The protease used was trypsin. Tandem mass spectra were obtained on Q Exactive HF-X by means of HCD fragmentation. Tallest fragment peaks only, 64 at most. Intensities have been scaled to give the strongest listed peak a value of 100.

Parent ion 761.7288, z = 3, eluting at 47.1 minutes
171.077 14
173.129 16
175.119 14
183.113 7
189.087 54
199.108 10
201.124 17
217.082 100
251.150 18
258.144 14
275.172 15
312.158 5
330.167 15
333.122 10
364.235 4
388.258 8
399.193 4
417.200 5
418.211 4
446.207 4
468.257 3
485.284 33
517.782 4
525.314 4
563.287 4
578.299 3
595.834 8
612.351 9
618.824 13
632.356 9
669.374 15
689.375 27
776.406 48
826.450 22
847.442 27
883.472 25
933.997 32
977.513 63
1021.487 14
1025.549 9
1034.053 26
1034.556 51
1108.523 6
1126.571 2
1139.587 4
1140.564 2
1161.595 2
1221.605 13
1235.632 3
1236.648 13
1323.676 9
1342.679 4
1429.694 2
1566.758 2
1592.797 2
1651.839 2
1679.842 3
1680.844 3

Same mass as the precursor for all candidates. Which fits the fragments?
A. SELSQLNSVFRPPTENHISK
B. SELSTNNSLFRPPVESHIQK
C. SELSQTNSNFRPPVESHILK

The answer is B.

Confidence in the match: 99%
Fragment assignments:
- 275.17: y2
- 388.26: y3
- 525.31: y4
- 612.35: y5
- 1034.56: y9
- 517.78: y9(2+)
- 595.83: y10(2+)
- 669.37: y11(2+)
- 826.45: y14(2+)
- 883.47: y15(2+)
- 934.00: y16(2+)
- 977.51: y17(2+)
- 1034.05: y18(2+)
- 217.08: b2
- 330.17: b3
- 417.20: b4
- 258.14: y2-NH3
- 1025.55: y18-NH3(2+)
- 312.16: b3-H2O
- 399.19: b4-H2O
- 189.09: a2
- 173.13: internal-LS-CO
- 183.11: internal-LS-H2O
- 201.12: internal-LS
- 251.15: internal-HI